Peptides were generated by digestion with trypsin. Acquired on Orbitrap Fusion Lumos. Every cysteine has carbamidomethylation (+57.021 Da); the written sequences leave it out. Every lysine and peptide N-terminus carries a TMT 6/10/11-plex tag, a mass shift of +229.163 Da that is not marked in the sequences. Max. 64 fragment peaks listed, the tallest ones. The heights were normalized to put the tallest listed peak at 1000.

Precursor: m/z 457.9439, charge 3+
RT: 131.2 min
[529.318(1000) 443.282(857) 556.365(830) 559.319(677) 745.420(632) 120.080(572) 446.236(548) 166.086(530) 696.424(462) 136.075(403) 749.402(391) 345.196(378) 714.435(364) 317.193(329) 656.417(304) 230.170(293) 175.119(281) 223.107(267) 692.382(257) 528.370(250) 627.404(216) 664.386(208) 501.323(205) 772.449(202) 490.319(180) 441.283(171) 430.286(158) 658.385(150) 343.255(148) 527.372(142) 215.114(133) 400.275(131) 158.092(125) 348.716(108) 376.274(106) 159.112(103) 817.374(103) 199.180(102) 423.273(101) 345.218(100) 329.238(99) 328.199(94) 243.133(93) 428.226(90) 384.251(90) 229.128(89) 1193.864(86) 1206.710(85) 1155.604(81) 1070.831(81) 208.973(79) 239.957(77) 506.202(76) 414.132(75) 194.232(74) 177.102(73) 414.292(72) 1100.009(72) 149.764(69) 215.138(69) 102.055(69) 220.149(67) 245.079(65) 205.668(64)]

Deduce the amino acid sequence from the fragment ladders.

Neutral mass 1370.810 Da (precursor m/z 457.9439, 3+).

y fragments, read from the C-terminus, starting with one water and one proton (19.018):
y1 175.119: +156.101 = R
y3 317.193: +142.074 = possibly A + A
y4 446.236: +129.043 = E
y5 559.319: +113.083 = L/I
y6 658.385: +99.066 = V
y7 745.420: +87.035 = S
From: last y ion; to: whole peptide (MH+); difference: 626.40 = residues left unassigned

b series (read from the N-terminus; start 1.007, a proton):
b1 329.238: +328.231 = V with the terminal +229.16
b2 443.282: +114.044 = N
b3 556.365: +113.083 = L/I
b4 627.404: +71.039 = A
b5 714.435: +87.031 = S

These singly charged ions give only part of the sequence: VNLASVLE{142.074}R. Mass does not tell L from I, so L stands for either.

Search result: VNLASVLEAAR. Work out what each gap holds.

142.074 Da is AA, whose residues add up to 142.074.
The whole peptide comes to 1370.808 Da, against 1370.810 measured.

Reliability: 99%
Identified fragments:
443.282,b2
556.365,b3
559.319,y5
745.420,y7
446.236,y4
696.424,b5-H2O
714.435,b5
317.193,y3
230.170,tag ion
175.119,y1
528.370,a3
627.404,b4
658.385,y6
158.092,y1-NH3
329.238,b1
243.133,int. LE
428.226,y4-H2O
229.128,y2-NH3
215.138,int. LE-CO
102.055,imm(E)